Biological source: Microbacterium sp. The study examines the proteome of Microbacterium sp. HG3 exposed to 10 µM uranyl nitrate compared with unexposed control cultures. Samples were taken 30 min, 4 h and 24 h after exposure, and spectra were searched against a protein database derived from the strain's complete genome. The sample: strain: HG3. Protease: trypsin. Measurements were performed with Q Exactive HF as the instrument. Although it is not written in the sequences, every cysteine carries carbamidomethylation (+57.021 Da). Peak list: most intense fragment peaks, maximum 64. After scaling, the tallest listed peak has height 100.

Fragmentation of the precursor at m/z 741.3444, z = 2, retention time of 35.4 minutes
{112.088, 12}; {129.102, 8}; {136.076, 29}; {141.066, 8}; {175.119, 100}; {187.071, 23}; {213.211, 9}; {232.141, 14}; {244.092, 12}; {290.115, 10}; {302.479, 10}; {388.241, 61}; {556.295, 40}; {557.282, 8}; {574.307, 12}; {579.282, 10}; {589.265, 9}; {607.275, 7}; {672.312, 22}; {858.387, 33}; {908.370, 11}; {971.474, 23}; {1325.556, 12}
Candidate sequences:
1. GEGSYLWDADGRR, firm, 99%
PTMs: none | Formula: C63H92N20O22 | Monoisotopic mass: 1480.6695 Da | Matched intensity: 84% | Cleavages seen: 6 of 12 | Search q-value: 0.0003 | Order not fixed by the main ion series: G1-E2, S4-L6, W7-D8, A9-D10, G11-R12
Peak labels:
{112.088, 12} <immonium R-17>; {129.102, 8} <none>; {136.076, 29} <immonium Y>; {141.066, 8} <none>; {175.119, 100} <y1>; {187.071, 23} <b2>; {213.211, 9} <none>; {232.141, 14} <none>; {244.092, 12} <b3>; {290.115, 10} <none>; {302.479, 10} <none>; {388.241, 61} <y3>; {556.295, 40} <y5-18>; {557.282, 8} <y5-17>; {574.307, 12} <y5>; {579.282, 10} <none>; {589.265, 9} <b6-18>; {607.275, 7} <b6>; {672.312, 22} <y6-17>; {858.387, 33} <y7-17>; {908.370, 11} <b8>; {971.474, 23} <y8-17>; {1325.556, 12} <none>